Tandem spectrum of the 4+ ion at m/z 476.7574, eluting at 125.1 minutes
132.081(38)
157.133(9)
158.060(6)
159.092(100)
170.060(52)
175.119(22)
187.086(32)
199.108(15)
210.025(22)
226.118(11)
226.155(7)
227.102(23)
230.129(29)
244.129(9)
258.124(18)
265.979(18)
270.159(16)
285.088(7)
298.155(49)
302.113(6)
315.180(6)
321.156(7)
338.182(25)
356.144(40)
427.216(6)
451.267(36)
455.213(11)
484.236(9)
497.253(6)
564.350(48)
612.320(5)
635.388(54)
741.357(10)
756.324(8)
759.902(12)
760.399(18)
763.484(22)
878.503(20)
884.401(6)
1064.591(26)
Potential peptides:
1) AWKPEEVWDKALLYR, confident, 99%
Modifications: none
Chemical formula: C91H134N22O23
Precursor error: +0.7 ppm
Share of listed intensity explained: 67%
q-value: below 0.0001
Protein: Mitochondrial RNA binding complex 1 subunit (LtaPh_3327400, A0A640KWS6)
Species: Leishmania tarentolae
Observed mass: 1903.000 Da
Peak identities:
- imm(W), 159.092
- y1, 175.119
- int. PE-CO, 199.108
- int. KP, 226.155
- int. PE, 227.102
- a2, 230.129
- int. DK, 244.129
- b2, 258.124
- int. WD, 302.113
- int. WK, 315.180
- y2-NH3, 321.156
- y2, 338.182
- int. PEE, 356.144
- y3, 451.267
- int. PEEV, 455.213
- y4, 564.350
- b5, 612.320
- y5, 635.388
- b6, 741.357
- int. PEEVWD, 756.324
- y12²⁺, 759.902
- y12²⁺ iso1, 760.399
- y6, 763.484
- y7, 878.503
- y8, 1064.591

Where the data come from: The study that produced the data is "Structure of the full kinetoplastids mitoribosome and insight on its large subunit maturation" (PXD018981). Species listed for the study: Leishmania tarentolae and Trypanosoma cruzi cruzi. For digestion, trypsin was used. Tandem mass spectra were obtained on Q Exactive by means of HCD fragmentation.